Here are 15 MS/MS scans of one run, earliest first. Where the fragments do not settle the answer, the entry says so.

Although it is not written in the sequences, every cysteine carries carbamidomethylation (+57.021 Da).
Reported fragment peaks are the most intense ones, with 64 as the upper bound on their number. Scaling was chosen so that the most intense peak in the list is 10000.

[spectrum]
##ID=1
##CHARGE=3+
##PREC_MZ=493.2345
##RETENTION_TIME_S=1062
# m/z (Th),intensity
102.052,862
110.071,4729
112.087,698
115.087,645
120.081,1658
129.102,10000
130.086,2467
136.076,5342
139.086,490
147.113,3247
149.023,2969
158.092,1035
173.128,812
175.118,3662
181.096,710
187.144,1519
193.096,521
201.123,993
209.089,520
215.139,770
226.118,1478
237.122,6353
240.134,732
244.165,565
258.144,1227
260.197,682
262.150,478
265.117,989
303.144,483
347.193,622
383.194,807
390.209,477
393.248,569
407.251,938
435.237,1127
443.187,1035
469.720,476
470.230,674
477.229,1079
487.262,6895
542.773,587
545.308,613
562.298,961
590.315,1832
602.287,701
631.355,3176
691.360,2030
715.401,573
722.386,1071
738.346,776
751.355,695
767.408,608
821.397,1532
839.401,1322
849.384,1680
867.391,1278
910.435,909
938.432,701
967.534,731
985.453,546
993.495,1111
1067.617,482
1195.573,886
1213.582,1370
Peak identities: 147.113: y1 +K, 347.193: y3 +AE, 542.773: y9^2, 1213.582: y10 +E, 265.117: b2 +TY, 129.102: y1-H2O, 130.086: y1-NH3, 258.144: y2-H2O, 867.391: y7-NH3, 1195.573: y10-H2O, 237.122: a2, 110.071: H immonium, 112.087: R-NH3 immonium, 136.076: Y immonium
First choice: TYESLDREHAEK, probability 90%
Apparently also in the isolation window: YRLESTKDPQSR (3+), giving 175.118: y1, 262.150: y2, 390.209: y3, 487.262: y4, 562.298: b4, 602.287: y5, 993.495: b8

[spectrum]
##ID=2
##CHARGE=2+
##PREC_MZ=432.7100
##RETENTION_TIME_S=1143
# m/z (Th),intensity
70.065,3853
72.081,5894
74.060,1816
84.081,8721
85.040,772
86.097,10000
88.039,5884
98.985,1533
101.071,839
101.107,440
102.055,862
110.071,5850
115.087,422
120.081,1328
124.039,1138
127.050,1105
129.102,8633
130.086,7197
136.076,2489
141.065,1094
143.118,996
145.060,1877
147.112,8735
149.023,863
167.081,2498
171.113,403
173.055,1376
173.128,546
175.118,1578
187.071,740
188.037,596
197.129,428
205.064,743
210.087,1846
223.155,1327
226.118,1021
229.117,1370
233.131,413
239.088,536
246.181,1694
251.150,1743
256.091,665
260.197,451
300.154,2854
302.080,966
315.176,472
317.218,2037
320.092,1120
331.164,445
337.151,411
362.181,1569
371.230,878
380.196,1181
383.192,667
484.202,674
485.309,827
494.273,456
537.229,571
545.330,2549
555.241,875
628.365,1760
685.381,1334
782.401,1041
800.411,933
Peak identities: 147.112: y1 +K, 246.181: y2 +V, 317.218: y3 +A, 545.330: y5 +ID, 173.055: b2 +DG, 320.092: b3 +M(+15.99), 129.102: y1-H2O, 130.086: y1-NH3, 628.365: y6-CH4SO, 256.091: b3-CH4SO, 302.080: b3-H2O, 484.202: b5-CH4SO, 555.241: b6-CH4SO, 88.039: a1, 145.060: a2, 300.154: internal IDA, 72.081: V immonium, 84.081: K-NH3 immonium, 86.097: L/I immonium, 101.107: K immonium
First choice: DGM(+15.99)IDAVK, probability 99%

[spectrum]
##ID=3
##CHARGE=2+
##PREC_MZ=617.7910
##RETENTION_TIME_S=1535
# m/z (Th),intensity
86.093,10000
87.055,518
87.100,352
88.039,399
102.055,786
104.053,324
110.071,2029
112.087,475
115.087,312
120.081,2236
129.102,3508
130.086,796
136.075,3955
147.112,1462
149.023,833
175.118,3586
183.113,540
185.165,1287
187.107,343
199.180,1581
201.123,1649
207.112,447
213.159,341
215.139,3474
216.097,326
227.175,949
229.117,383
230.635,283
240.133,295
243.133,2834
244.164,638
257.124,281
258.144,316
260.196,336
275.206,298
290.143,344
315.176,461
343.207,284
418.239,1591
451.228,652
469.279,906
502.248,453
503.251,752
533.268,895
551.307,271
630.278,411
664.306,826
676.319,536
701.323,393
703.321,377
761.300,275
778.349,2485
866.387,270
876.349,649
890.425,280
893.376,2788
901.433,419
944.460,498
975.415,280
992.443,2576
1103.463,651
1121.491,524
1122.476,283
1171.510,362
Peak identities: 175.118: y1 +R, 290.143: y2 +D, 418.239: y3 +K, 533.268: y4 +D, 664.306: y5 +M, 778.349: y6 +N, 893.376: y7 +D, 992.443: y8 +V, 1121.491: y9 +E, 243.133: b2 +IE, 876.349: y7-NH3, 975.415: y8-NH3, 215.139: a2, 87.055: N immonium, 88.039: D immonium, 102.055: E immonium, 104.053: M immonium, 112.087: R-NH3 immonium
First choice: IEVDNMDKDR, probability 99%

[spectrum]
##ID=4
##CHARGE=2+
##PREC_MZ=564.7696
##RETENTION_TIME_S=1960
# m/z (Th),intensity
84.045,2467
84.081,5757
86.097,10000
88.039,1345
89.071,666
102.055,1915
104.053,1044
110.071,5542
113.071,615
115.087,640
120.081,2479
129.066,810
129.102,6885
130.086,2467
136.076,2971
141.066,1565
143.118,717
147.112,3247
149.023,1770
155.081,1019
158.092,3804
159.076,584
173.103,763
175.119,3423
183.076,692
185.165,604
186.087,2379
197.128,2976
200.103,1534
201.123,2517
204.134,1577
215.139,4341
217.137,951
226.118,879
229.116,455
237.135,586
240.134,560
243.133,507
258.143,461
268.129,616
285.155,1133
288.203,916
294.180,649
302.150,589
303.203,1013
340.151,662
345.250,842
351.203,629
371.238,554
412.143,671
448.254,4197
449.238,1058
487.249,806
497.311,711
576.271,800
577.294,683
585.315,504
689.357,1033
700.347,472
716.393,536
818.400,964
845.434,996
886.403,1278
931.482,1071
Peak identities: 147.112: y1 +K, 294.180: y2 +F, 351.203: y3 +G, 448.254: y4 +P, 585.315: y5 +H, 700.347: y6 +D, 886.403: y8 +DA, 243.133: b2 +EL, 129.102: y1-H2O, 130.086: y1-NH3, 340.151: b3-H2O, 102.055: a1, 215.139: a2, 302.150: internal PGF, 84.045: E-H2O immonium, 84.081: K-NH3 immonium, 86.097: L/I immonium, 88.039: D immonium, 110.071: H immonium, 120.081: F immonium
First choice: ELDADHPGFK, probability 99%

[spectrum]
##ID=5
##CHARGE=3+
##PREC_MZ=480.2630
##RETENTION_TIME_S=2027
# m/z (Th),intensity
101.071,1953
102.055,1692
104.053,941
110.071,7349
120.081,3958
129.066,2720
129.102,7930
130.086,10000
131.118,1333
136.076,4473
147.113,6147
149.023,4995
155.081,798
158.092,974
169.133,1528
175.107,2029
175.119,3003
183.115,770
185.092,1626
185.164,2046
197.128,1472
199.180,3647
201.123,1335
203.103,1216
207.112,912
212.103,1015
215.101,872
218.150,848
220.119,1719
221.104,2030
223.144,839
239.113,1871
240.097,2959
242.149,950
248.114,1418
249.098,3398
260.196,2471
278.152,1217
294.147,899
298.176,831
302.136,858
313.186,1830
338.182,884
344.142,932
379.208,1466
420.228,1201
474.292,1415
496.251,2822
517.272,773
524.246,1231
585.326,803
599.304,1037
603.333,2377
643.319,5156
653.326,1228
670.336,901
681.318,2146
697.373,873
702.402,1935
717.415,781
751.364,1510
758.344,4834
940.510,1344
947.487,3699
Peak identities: 147.113: y1 +K, 278.152: y2 +M, 420.228: y4 +AA, 751.364: y7 +TTE, 947.487: y9 +PV, 129.102: y1-H2O, 130.086: y1-NH3, 199.180: a2, 298.176: internal PVT, 302.136: internal TEA, 379.208: internal IQH, 599.304: internal PVTTEA, 101.071: Q immonium, 102.055: E immonium, 104.053: M immonium, 110.071: H immonium
First choice: IIQHPVTTEAAMK, probability 90%

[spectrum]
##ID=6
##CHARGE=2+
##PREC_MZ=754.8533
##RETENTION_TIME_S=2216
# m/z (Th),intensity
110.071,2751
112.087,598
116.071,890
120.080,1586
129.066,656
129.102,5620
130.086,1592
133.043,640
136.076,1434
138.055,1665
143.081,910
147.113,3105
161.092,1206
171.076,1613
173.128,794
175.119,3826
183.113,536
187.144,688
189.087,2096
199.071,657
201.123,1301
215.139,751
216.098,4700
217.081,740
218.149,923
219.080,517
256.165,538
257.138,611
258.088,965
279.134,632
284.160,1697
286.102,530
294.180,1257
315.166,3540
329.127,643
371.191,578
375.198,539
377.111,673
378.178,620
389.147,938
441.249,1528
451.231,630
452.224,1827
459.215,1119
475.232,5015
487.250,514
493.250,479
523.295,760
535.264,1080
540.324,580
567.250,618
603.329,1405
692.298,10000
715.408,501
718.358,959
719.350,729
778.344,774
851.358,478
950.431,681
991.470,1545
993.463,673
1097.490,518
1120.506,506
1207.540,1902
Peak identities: 147.113: y1 +K, 218.149: y2 +A, 378.178: y3 +C, 475.232: y4 +P, 603.329: y5 +K, 718.358: y6 +D, 991.470: y8 +CL, 1120.506: y9 +E, 1207.540: y10 +S, 189.087: b2 +ST, 129.102: y1-H2O, 130.086: y1-NH3, 201.123: y2-NH3, 171.076: b2-H2O, 284.160: b3-H2O, 371.191: b4-H2O, 161.092: a2, 329.127: internal PCA, 377.111: internal SEC, 389.147: internal CLD, 133.043: C(cam) immonium
First choice: STLSECLDKPCAK, probability 90%

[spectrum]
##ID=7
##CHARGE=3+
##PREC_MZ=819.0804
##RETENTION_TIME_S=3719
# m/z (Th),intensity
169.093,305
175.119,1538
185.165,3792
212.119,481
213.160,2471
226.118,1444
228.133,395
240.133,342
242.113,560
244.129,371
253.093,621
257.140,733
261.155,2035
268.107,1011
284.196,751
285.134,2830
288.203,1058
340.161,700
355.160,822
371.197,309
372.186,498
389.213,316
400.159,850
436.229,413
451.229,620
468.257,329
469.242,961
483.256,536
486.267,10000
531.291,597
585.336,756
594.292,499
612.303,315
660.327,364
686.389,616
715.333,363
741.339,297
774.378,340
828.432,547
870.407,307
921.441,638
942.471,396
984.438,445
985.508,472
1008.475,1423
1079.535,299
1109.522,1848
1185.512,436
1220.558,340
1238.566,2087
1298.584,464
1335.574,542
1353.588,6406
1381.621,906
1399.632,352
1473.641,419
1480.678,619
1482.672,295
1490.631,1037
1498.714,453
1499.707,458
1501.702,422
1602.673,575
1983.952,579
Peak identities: 261.155: y2 +NK, 389.213: y3 +Q, 486.267: y4 +P, 585.336: y5 +V, 686.389: y6 +T, 1501.702: y13, 1983.952: y18, 213.160: b2 +VI, 284.196: b3 +A, 244.129: y2-NH3, 372.186: y3-NH3, 468.257: y4-H2O, 469.242: y4-NH3, 185.165: a2, 240.133: internal PAA, 340.161: internal PQN, 355.160: internal PAAD, 483.256: internal PAADK
First choice: VIASTPAADKEEQDSNLTVPQNK, probability 90%

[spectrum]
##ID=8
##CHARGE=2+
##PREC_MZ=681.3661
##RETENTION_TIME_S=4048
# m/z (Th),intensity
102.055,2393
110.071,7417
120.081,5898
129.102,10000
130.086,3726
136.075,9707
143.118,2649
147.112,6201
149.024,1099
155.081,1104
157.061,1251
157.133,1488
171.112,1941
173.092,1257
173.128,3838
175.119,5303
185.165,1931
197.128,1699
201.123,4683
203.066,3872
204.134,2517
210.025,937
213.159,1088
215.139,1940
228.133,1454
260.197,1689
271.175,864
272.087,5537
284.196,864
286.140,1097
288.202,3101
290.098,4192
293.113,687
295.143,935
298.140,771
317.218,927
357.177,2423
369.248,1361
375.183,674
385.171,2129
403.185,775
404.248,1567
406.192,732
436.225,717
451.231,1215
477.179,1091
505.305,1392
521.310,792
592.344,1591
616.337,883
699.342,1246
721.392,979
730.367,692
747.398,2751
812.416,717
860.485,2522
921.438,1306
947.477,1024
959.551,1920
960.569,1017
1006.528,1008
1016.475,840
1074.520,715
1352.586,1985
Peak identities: 147.112: y1 +K, 260.197: y2 +L, 404.248: y4 +GS, 747.398: y7 +NQT, 860.485: y8 +L, 959.551: y9 +V, 203.066: b2 +SD, 290.098: b3 +S, 403.185: b4 +I, 129.102: y1-H2O, 130.086: y1-NH3, 730.367: y7-NH3, 272.087: b3-H2O, 385.171: b4-H2O
First choice: SDSIVLNQTGSLK, probability 99%

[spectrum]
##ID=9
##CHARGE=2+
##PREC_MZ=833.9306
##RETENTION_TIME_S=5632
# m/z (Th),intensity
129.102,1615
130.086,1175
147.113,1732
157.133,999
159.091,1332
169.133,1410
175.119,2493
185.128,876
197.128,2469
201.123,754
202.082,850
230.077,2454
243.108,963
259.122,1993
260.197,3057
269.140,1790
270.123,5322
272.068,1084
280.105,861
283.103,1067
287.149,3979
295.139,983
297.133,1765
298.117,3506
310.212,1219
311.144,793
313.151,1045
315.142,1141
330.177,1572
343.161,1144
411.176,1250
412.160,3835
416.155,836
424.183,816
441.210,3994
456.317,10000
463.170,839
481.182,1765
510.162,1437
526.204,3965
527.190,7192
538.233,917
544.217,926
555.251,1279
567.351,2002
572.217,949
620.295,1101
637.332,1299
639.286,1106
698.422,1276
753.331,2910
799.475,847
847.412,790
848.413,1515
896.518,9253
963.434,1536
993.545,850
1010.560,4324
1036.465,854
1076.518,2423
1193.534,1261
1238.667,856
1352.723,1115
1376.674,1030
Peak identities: 147.113: y1 +K, 260.197: y2 +I, 456.317: y4 +PV, 698.422: y6 +NQ, 799.475: y7 +T, 896.518: y8 +P, 1010.560: y9 +N, 1238.667: y11 +DI, 1352.723: y12 +N, 315.142: b2 +QW, 544.217: b4 +ND, 129.102: y1-H2O, 130.086: y1-NH3, 567.351: y5-NH3, 993.545: y9-NH3, 297.133: b2-H2O, 298.117: b2-NH3, 411.176: b3-H2O, 412.160: b3-NH3, 526.204: b4-H2O, 527.190: b4-NH3, 639.286: b5-H2O, 753.331: b6-H2O, 1193.534: b10-H2O, 287.149: a2, 169.133: internal PV-CO, 197.128: internal PV, 202.082: internal ND-CO, 230.077: internal ND, 243.108: internal NQ, 295.139: internal NPT-H2O, 310.212: internal PVI, 313.151: internal NPT, 343.161: internal NDI, 416.155: internal WND, 441.210: internal PTNQ, 637.332: internal PTNQPV, 159.091: W immonium
First choice: QWNDINPTNQPVIK, probability 99%

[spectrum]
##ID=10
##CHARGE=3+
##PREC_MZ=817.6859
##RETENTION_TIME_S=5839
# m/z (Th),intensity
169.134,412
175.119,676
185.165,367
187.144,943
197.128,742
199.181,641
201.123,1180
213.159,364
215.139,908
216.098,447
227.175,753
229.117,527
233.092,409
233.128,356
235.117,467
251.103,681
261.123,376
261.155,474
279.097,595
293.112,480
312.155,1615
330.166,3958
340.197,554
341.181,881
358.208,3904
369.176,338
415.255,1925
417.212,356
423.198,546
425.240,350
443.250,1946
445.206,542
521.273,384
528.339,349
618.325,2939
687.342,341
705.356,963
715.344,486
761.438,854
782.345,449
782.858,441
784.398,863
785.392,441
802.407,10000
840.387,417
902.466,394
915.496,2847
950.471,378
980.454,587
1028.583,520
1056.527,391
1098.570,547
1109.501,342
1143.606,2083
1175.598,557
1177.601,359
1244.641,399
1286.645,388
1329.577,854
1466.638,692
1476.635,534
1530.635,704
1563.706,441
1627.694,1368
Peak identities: 761.438: y6, 1175.598: y10, 279.097: b2 +YD, 1286.645: y11-NH3, 687.342: y12-NH3^2, 251.103: a2
First choice: YDYENCESSQGDEIMNQLKK, probability 60%

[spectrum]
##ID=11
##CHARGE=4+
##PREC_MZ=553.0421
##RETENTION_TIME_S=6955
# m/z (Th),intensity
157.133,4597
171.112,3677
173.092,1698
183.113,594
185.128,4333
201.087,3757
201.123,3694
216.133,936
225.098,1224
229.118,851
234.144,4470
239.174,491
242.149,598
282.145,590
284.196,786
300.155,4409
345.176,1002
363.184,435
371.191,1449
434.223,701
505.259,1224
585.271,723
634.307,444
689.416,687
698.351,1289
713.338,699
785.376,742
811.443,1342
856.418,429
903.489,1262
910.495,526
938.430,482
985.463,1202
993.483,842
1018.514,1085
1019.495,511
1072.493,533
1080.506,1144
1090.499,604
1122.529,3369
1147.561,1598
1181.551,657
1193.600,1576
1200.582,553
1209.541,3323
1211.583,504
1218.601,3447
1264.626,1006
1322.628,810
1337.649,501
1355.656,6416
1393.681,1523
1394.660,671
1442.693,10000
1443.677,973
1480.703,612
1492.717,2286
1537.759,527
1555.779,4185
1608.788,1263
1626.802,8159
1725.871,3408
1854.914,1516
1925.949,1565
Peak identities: 234.144: y2 +SK, 363.184: y3 +E, 434.223: y4 +A, 505.259: y5 +A, 634.307: y6 +E, 903.489: y8 +RI, 1018.514: y9 +D, 1147.561: y10 +E, 1218.601: y11 +A, 1355.656: y12 +H, 1442.693: y13 +S, 1555.779: y14 +L, 1626.802: y15 +A, 1725.871: y16 +V, 1854.914: y17 +E, 1925.949: y18 +A, 185.128: b2 +LA, 284.196: b3 +V, 216.133: y2-H2O, 345.176: y3-H2O, 173.092: y3-H2O^2, 1200.582: y11-H2O, 1337.649: y12-H2O, 713.338: y13-NH3^2, 1537.759: y14-H2O, 1608.788: y15-H2O, 157.133: a2, 171.112: internal AV, 183.113: internal LS-H2O, 201.087: internal AE, 201.123: internal LS, 225.098: internal SH, 229.118: internal EV, 242.149: internal AVA, 282.145: internal VAE-H2O, 300.155: internal VAE, 371.191: internal AVAE
First choice: LAVAEVALSHAEDRIEAAESK, probability 99%

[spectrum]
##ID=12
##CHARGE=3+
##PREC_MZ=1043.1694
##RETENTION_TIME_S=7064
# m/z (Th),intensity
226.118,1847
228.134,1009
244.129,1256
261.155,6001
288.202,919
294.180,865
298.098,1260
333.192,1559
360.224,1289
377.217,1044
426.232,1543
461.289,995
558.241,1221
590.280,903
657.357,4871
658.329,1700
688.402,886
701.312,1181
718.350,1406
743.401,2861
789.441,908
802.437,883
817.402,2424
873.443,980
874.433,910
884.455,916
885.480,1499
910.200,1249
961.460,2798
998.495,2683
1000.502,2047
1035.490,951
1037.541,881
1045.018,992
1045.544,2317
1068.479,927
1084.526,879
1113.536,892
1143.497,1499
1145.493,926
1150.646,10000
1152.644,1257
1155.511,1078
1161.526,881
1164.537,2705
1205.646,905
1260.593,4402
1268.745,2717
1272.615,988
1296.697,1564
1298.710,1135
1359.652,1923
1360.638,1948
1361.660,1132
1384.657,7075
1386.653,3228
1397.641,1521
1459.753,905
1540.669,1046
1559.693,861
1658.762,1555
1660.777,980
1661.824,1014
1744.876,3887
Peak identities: 261.155: y2 +NK, 360.224: y3 +V, 377.217: b3 +KTF, 688.402: b6 +PTI, 802.437: b7 +N, 244.129: y2-NH3, 1143.497: y10-NH3
First choice: KTFPTINPTTEEVICHVQEADQNDVNK, probability 60%

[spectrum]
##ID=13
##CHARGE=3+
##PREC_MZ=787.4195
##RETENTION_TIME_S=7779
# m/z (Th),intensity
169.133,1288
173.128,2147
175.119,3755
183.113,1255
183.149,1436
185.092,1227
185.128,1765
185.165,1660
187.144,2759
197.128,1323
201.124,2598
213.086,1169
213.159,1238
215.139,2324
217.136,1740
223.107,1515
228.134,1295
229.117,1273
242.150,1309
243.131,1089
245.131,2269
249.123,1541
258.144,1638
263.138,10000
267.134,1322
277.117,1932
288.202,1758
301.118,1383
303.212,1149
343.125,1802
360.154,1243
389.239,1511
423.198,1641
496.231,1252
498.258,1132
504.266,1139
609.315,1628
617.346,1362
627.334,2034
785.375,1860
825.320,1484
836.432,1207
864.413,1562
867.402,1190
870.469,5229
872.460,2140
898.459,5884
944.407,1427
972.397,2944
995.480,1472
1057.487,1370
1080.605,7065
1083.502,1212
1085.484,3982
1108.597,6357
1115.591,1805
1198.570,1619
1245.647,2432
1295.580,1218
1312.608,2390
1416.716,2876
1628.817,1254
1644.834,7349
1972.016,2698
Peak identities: 389.239: y3 +LEK, 504.266: y4 +D, 617.346: y5 +L, 1115.591: y10, 215.139: b2 +LT, 785.375: b7, 898.459: b8 +I, 498.258: b9^2 +P, 1108.597: b10 +L, 1245.647: b11 +H, 1416.716: b13 +GN, 1644.834: b15 +LD, 872.460: b16^2 +V, 1972.016: b18 +LD, 258.144: y2-H2O, 197.128: b2-H2O, 187.144: a2, 870.469: a8, 1080.605: a10
First choice: LTDDRPSIPLHGNLDVLDLEK, probability 99%

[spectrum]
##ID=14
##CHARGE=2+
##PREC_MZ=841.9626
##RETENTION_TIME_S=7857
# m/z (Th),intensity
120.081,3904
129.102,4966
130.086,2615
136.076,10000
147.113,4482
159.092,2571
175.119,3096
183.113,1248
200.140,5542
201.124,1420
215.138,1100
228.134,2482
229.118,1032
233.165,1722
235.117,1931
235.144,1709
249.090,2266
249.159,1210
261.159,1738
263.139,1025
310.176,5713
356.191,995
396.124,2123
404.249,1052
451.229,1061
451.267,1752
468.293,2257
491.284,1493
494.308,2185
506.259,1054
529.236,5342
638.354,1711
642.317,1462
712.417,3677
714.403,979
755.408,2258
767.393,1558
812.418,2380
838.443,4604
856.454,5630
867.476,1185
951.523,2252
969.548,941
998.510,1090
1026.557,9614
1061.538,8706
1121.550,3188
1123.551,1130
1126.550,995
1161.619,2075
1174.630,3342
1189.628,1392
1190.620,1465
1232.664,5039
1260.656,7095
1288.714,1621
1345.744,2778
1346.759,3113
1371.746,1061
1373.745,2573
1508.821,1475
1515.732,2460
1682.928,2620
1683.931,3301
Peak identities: 147.113: y1 +K, 310.176: y2 +Y, 529.236: b5, 642.317: b6 +L, 755.408: b7 +L, 856.454: b8 +T, 969.548: b9 +I, 1026.557: b10 +G, 1189.628: b11 +Y, 1260.656: b12 +A, 1373.745: b13 +I, 129.102: y1-H2O, 130.086: y1-NH3, 1508.821: y14-H2O, 838.443: b8-H2O, 951.523: b9-H2O, 1232.664: a12, 1345.744: a13, 136.076: Y immonium, 1346.759: a13 13C
First choice: REGADLLTIGYAIYK, probability 99%
Apparently also in the isolation window: NIQAEEMVEFSSGLK (2+), giving 228.134: b2, 356.191: b3, 404.249: y4, 491.284: y5, 638.354: y6, 767.393: y7, 1126.550: y10

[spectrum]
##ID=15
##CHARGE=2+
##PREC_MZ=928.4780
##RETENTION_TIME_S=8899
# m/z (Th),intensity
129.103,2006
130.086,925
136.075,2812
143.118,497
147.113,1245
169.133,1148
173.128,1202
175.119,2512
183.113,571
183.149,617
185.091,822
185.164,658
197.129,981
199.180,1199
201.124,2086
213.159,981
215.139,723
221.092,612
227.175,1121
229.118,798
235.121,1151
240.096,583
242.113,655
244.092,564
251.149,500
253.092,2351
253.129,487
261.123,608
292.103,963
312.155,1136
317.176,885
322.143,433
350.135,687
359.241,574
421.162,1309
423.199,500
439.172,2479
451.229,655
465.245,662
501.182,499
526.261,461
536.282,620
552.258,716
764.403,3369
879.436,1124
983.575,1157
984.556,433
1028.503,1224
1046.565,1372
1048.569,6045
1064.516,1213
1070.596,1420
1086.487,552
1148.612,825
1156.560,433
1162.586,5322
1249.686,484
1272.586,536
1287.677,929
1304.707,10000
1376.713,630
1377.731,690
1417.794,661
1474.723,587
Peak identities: 175.119: y1 +R, 359.241: y3 +AL, 983.575: y8, 1070.596: y9 +S, 1304.707: y11 +PH, 1417.794: y12 +L, 253.092: b2 +HD, 439.172: b3 +W, 552.258: b4 +L, 1287.677: y11-NH3, 421.162: b3-H2O, 526.261: b9-H2O^2
First choice: HDWLPHSPVWLEALR, probability 90%

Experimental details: Species of origin: Schistosoma mansoni. The sample: material: male head; time: adult, 45 days after mouse infection; sex: male. The proteins had been digested by trypsin.